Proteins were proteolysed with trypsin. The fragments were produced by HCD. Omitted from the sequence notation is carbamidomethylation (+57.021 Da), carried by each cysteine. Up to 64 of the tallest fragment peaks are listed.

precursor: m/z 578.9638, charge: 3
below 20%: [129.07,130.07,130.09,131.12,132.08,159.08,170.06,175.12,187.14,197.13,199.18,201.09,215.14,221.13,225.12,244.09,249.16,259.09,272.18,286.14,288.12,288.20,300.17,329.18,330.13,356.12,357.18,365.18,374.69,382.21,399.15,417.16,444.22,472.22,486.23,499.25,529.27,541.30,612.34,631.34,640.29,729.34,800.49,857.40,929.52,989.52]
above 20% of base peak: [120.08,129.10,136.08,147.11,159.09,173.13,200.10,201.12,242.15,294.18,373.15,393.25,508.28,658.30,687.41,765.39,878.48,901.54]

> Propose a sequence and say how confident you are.
LQSAEEAQLWADVFK
Assignment confidence: 0.99

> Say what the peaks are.
- 120.08: immonium F
- 129.10: y1-H2O
- 130.09: y1-NH3
- 147.11: y1
- 159.08: int(SA)
- 159.09: immonium W
- 197.13: y3²⁺
- 200.10: int(AQ)
- 201.09: int(AE)
- 225.12: b2-NH3
- 242.15: b2
- 259.09: int(EE)
- 272.18: int(LW-CO)
- 286.14: int(ADV)
- 288.12: int(SAE)
- 294.18: y2
- 300.17: int(LW)
- 329.18: b3
- 330.13: int(AEE)
- 373.15: int(WAD)
- 374.69: y6-NH3²⁺
- 382.21: b4-H2O
- 393.25: y3
- 417.16: int(SAEE)
- 472.22: int(WADV)
- 486.23: int(LWAD)
- 508.28: y4
- 640.29: b6-H2O
- 658.30: b6
- 729.34: b7
- 765.39: y6
- 857.40: b8
- 878.48: y7
- 989.52: y8-NH3